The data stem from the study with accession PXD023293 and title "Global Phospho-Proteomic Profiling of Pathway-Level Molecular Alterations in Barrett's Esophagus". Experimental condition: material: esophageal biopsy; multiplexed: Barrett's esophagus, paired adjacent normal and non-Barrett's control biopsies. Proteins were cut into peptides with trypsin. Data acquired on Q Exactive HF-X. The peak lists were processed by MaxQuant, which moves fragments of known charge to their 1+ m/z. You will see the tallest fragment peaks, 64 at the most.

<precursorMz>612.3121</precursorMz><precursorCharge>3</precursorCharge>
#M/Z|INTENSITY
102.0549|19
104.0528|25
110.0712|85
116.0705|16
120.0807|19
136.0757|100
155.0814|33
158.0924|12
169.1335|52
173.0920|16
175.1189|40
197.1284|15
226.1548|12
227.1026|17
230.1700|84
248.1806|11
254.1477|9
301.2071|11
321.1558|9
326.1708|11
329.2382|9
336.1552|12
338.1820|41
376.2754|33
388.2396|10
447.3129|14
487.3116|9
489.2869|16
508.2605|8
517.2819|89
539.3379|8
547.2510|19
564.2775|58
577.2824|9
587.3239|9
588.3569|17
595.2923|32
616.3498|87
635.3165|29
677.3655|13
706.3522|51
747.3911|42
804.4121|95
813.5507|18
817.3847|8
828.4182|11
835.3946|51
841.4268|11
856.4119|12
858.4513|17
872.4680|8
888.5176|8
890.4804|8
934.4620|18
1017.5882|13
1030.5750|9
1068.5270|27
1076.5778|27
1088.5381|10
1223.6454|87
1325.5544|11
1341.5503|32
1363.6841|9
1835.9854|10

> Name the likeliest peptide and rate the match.
(+229.16)-ASEVMGPVEAAPEYR
Posterior probability: 0.99

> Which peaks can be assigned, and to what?
y1 at 175.1189, y2 at 338.1820, y4 at 564.2775, y5 at 635.3165, y6 at 706.3522, y7 at 835.3946, y8 at 934.4620, y10 at 1088.5381, b1 at 301.2071, b2 at 388.2396, b3 at 517.2819, b4 at 616.3498, b5 at 747.3911, b6 at 804.4121, y1-NH3 at 158.0924, y2-NH3 at 321.1558, y4-NH3 at 547.2510, y7-H2O at 817.3847, a3 at 489.2869, a4 at 588.3569, int(GP) at 155.0814, int(PV-CO) at 169.1335, int(PV) at 197.1284, int(PE) at 227.1026, int(GPV) at 254.1477, int(PVE) at 326.1708, Imm-E at 102.0549, Imm-M at 104.0528, Imm-Y at 136.0757, whole tag at 230.1700

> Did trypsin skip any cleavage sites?
None.

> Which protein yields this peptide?
U4/U6 small nuclear ribonucleoprotein Prp31 (PRPF31, Q8WWY3), residues 77 to 91.

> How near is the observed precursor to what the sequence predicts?
The expected m/z is 612.3117, making the error +0.6 ppm.